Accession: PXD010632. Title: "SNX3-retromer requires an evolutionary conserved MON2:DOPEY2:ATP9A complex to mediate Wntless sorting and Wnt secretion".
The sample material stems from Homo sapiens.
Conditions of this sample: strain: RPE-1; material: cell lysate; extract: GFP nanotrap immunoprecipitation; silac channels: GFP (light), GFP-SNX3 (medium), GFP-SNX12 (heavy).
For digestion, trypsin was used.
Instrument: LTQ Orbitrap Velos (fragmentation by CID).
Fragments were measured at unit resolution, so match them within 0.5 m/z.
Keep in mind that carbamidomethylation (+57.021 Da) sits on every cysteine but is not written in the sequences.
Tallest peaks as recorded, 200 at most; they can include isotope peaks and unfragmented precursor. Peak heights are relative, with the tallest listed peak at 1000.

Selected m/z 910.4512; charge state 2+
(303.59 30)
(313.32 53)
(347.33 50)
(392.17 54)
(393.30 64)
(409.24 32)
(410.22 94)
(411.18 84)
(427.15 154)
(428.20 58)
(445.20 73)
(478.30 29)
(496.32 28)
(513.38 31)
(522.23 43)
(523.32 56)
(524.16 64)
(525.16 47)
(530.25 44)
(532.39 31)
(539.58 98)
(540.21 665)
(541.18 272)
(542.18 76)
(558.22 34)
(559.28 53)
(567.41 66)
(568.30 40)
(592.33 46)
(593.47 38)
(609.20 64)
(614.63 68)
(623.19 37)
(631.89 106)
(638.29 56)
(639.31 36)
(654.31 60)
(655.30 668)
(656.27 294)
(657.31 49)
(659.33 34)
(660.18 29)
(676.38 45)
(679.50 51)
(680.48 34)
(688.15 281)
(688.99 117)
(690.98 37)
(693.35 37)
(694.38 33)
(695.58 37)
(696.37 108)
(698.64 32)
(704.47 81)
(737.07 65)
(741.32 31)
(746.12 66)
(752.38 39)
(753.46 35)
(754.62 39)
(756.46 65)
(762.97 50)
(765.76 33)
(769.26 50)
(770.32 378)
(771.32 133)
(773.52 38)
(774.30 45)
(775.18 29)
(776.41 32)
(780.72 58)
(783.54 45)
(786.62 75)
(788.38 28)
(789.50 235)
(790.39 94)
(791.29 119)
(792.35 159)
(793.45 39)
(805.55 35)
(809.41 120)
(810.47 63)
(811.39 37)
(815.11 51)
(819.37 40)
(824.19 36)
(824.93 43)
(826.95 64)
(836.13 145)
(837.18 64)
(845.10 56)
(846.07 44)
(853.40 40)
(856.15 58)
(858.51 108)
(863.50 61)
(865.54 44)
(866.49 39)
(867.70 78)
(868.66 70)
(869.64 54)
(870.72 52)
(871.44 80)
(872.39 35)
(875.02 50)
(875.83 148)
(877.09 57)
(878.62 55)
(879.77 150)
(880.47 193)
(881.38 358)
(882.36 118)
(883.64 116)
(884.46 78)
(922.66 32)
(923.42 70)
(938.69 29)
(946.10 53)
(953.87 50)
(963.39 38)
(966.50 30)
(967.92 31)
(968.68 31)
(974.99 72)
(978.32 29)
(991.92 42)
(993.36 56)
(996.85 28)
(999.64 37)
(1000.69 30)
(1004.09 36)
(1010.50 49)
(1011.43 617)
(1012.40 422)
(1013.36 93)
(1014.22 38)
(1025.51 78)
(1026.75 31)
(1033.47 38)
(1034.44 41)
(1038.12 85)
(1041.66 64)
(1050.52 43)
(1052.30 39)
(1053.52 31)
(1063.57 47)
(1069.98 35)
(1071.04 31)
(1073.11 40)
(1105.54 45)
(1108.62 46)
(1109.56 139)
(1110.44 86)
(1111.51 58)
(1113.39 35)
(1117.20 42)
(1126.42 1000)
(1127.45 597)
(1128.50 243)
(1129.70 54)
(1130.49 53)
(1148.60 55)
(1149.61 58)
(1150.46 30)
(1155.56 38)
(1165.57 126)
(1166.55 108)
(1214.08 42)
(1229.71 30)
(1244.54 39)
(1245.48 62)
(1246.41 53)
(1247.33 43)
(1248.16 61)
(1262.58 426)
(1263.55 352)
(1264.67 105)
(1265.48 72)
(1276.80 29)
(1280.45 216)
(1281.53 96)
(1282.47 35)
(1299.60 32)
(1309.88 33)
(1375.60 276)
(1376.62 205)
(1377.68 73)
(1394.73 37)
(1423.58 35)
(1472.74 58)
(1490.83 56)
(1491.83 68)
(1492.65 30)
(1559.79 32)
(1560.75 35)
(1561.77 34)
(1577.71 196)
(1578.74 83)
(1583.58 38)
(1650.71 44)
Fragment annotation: 427.15 is y3, 540.21 is y4, 655.30 is y5, 770.32 is y6, 1011.43 is y8, 1126.42 is y9, 1262.58 is y10, 1577.71 is y13, 789.50 is y13 2+, 445.20 is b4, 558.22 is b5, 809.41 is b7, 1050.52 is b9, 1165.57 is b10, 1280.45 is b11, 410.22 is y3-NH3, 522.23 is y4-H2O, 638.29 is y5-NH3, 881.38 is y7-NH3, 1244.54 is y10-H2O, 791.29 is b7-H2O, 792.35 is b7-NH3, 1033.47 is b9-NH3, 631.89 is y10 2+ or b11-H2O 2+, 1375.60 is y11 or b12-H2O, 656.27 is y5 13C, 771.32 is y6 13C, 793.45 is b7-NH3 13C, 810.47 is b7 13C, 882.36 is y7-NH3 13C, 1012.40 is y8 13C, 1127.45 is y9 13C, 1166.55 is b10 13C, 1263.55 is y10 13C, 1281.53 is b11 13C, 1578.74 is y13 13C
Best match: NQSDLK(+8.01)DLQDDIQNR(+10.01)
ID confidence: near certain, 99%
Runners-up: n/a
Theoretical neutral mass: 1818.8827 Da | Precursor error: +2.8 ppm | Matched intensity: 47% | Backbone bonds with an ion: 9 of 14 | Protein's organism: Homo sapiens | Measured neutral mass: 1818.888 Da